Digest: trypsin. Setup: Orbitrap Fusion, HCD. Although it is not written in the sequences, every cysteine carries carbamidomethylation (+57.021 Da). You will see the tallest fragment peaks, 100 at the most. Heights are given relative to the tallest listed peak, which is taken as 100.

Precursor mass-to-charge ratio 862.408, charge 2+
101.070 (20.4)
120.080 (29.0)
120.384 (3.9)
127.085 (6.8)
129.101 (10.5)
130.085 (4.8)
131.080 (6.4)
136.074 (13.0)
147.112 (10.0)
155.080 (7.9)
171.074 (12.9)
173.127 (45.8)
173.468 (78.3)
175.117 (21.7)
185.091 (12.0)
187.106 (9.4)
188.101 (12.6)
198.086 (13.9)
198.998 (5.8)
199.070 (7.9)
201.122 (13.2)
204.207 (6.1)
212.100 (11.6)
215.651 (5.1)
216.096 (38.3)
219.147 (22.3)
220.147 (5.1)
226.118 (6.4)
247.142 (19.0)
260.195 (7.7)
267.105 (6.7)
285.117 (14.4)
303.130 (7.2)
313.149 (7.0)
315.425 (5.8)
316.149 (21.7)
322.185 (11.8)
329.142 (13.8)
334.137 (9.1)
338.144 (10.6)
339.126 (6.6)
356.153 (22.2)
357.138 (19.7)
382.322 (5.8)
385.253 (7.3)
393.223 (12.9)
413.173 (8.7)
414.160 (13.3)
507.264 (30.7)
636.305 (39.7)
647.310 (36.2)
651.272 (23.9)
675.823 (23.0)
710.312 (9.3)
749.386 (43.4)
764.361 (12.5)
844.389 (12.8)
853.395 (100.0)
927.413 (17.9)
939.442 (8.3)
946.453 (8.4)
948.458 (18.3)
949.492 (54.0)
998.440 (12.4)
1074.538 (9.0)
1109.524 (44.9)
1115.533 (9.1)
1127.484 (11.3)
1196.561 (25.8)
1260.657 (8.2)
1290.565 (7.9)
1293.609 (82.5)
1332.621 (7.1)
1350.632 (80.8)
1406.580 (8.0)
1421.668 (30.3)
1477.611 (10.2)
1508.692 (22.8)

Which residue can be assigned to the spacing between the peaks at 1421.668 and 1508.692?
A gap of 87.024 fits serine (S), residue mass 87.032.

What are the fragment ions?
y1 (175.117) | y2 (322.185) | y3 (393.223) | y4 (507.264) | y5 (636.305) | y6 (749.386) | y8 (949.492) | y9 (1109.524) | y10 (1196.561) | y11 (1293.609) | y11++ (647.310) | y12 (1350.632) | y12++ (675.823) | y13 (1421.668) | y14 (1508.692) | b2 (216.096) | b3 (303.130) | y12-H2O (1332.621) | b2-H2O (198.086) | b2-NH3 (199.070) | b3-H2O (285.117) | b4-H2O (356.153) | b4-NH3 (357.138) | b5-H2O (413.173) | b5-NH3 (414.160) | a1 (101.070) | a2 (188.101) | parent-H2O++ (853.395) | int. GP-CO (127.085) | int. GP (155.080) | int. SL-CO (173.127) | int. PS (185.091) | int. SL (201.122) | int. AGP (226.118) | int. SAGP (313.149) | imm F (120.080)

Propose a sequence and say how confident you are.
QSSAGPSCSLLENAFR 0.99